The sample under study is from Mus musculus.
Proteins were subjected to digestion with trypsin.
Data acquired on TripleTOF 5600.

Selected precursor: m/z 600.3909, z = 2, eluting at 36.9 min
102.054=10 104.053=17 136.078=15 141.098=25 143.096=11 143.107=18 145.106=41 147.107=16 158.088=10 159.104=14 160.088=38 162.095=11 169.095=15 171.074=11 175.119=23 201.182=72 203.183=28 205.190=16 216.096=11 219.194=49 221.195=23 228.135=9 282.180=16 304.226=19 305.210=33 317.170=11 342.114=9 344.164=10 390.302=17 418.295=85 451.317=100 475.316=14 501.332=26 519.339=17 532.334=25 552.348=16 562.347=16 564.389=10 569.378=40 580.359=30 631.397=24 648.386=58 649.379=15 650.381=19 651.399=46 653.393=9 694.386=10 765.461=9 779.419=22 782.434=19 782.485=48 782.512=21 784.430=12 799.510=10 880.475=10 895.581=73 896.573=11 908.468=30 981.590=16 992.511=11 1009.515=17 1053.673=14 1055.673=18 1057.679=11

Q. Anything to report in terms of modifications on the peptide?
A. Yes, it is modified: an iTRAQ 8-plex tag on the N-terminus.

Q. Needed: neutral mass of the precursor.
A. 1198.767 Da [(m/z − 1.00728) × 2].

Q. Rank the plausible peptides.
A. [iTRAQ8plex]-LNVPAILR
Confidence: almost certain
Next best: none

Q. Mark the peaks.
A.
175.119	y1
305.210	intact tag
390.302	a1
418.295	b1
532.334	b2
552.348	y5-17
569.378	y5
631.397	b3
765.461	y7-17
782.485	y7
799.510	b5
Likely co-fragmented peptide: [iTRAQ8plex]-LTEMETM[Oxidation]QSQLMAEK[iTRAQ8plex]/4 at m/z 599.31, with y1 451.317, b2 519.339, y2 580.359, b3 648.386, y3 651.399, b4 779.419, y4 782.434, b5 908.468, b6 1009.515